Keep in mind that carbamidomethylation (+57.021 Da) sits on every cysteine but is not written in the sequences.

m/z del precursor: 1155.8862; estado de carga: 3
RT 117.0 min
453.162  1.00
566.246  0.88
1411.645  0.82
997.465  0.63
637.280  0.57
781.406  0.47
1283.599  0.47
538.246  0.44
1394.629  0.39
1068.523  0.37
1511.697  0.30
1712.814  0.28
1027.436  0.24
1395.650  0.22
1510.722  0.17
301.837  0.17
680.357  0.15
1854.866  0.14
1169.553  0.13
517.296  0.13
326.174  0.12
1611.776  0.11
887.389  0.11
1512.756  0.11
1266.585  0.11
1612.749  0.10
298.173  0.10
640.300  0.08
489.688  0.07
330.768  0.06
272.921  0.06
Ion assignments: 453.162: b4+, 517.296: y4+, 538.246: a5+, 566.246: b5+, 637.280: b6+, 680.357: y5+, 781.406: y6+, 997.465: y8+, 1027.436: b9+, 1068.523: y9+, 1169.553: y10+, 1266.585: y11-NH3+, 1283.599: y11+, 1394.629: y12-NH3+, 1411.645: y12+, 1510.722: y13+, 1611.776: y14+, 1712.814: y15+, 1854.866: b18+
Leading candidate: [Gln->pyro-Glu]-QEPDLAENFQNTVAAAATTVQNTASETYEQLK
Conf.: 0.90
Modified residues: cyclisation to pyroglutamate on the N-terminus
Molecular formula: C148H229N39O57
Bond coverage: 15 of 31
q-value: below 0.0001
Source protein: MSP domain-containing protein (SMACR_05523, A0A8S9A087)
Residues the ladder does not order: Q1-D4, E7-F9, Q10-A17, S25-E26, E29-K32

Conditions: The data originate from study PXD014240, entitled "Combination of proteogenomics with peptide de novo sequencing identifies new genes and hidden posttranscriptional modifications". Source species: Sordaria macrospora. Conditions of this sample: strain: R19027 (wild type); genotype: wild type; genome: PRJNA391581; material: mycelium; time: 7 days; medium: BMM liquid medium; method: trypsin digestion, pH 8. Enzymatic digestion was performed using trypsin.